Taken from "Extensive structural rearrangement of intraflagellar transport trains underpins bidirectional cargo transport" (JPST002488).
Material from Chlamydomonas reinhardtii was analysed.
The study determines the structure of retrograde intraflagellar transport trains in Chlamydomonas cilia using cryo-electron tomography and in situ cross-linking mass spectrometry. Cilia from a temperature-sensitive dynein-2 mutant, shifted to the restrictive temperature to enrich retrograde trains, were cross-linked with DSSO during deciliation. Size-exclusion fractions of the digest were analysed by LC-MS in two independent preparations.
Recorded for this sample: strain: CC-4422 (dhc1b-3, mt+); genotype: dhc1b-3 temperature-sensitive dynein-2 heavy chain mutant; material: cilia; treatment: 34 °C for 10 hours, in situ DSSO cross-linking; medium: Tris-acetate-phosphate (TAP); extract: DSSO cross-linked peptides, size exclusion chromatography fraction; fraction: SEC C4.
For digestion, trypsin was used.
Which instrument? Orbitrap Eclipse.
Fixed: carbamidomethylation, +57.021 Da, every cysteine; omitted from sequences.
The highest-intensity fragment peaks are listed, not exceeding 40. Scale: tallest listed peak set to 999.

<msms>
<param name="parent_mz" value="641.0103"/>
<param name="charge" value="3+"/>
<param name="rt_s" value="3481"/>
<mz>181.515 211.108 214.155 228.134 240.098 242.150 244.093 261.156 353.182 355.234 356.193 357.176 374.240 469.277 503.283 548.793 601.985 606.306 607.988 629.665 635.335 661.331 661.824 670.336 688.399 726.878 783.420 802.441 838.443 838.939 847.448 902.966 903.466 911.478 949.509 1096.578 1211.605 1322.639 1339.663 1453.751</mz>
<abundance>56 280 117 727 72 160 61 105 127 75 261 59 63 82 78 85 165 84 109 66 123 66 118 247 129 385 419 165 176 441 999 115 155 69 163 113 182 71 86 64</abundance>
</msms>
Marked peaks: {"y2": 261.156, "y3": 374.240, "y4": 503.283, "y6": 688.399, "y7": 802.441, "y8": 949.509, "y9": 1096.578, "y9^2+": 548.793, "y10": 1211.605, "y10^2+": 606.306, "y11": 1339.663, "y11^2+": 670.336, "y12^2+": 726.878, "y13^2+": 783.420, "y14^2+": 847.448, "y15^2+": 911.478, "y15^3+": 607.988, "b2": 228.134, "b3": 356.193, "b4": 469.277, "y11-NH3": 1322.639, "y11-H2O^2+": 661.331, "y11-NH3^2+": 661.824, "y14-H2O^2+": 838.443, "y14-NH3^2+": 838.939, "y15-NH3^2+": 902.966, "b2-NH3": 211.108, "parent-NH3^3+": 635.335, "internal QL-CO": 214.155, "internal QL": 242.150, "internal QD": 244.093, "internal QLL": 355.234, "internal LQD": 357.176, "y15-NH3^2+ isotope": 903.466}
Proposed peptide: VQQLLQDFFNGKELNK (99%)
Modifications: none | Formula: C87H137N23O26 | Theoretical neutral mass: 1920.0105 Da | Matched intensity: 92% | Bonds covered: 13 of 15 | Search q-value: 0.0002 | Observed mass: 1920.009 Da | Order not fixed by the main ion series: G11-K12, N15-K16